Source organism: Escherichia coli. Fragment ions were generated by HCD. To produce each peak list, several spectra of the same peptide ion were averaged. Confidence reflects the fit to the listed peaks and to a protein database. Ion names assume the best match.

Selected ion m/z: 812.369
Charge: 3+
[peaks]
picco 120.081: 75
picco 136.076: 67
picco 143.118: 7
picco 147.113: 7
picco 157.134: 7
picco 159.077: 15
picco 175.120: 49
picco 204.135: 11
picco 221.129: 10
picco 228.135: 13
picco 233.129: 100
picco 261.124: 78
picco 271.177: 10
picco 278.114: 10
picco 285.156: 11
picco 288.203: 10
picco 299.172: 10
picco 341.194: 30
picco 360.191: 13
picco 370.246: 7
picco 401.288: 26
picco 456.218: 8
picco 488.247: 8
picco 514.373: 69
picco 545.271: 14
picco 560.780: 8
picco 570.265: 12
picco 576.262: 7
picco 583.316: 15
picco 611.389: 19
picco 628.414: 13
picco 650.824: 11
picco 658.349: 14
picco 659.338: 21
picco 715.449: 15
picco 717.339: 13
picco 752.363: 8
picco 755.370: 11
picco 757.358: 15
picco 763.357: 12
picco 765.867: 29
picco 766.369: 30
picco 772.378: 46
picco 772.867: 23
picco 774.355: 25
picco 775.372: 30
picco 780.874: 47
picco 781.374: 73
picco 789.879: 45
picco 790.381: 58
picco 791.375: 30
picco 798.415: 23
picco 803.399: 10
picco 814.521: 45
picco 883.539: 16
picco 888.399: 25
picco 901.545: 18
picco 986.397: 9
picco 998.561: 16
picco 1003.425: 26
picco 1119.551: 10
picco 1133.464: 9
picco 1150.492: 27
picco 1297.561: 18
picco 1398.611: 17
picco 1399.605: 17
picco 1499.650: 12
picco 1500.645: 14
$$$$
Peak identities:
  147.113 y1
  204.135 y2
  341.194 y3
  456.218 y4
  570.265 y5
  717.339 y6
  774.355 y7
  888.399 y8
  1003.425 y9
  1150.492 y10
  1297.561 y11
  1398.611 y12
  1499.650 y13
  261.124 b2
  360.191 b3
  488.247 b5
  545.271 b6
  986.397 y9-NH3
  1133.464 y10-NH3
  755.370 b8-H2O
  233.129 a2
  228.135 internal-VGA
  285.156 internal-VGAG
  299.172 internal-GAGI
  120.081 imm. F
  136.076 imm. Y
  1399.605 y12 iso1
  1500.645 y13 iso1
Best candidate: PYVGAGIN(+0.98)YTTFFDNGFNDHGK, very strong, 99%
Mods: deamidation on N8; Molecular formula: C112H151N27O35; Bond coverage: 17 of 21; From protein: Outer membrane protein W (ompW, P0A915); Order taken from the database: P1-Y2, G4-A5, I7-Y9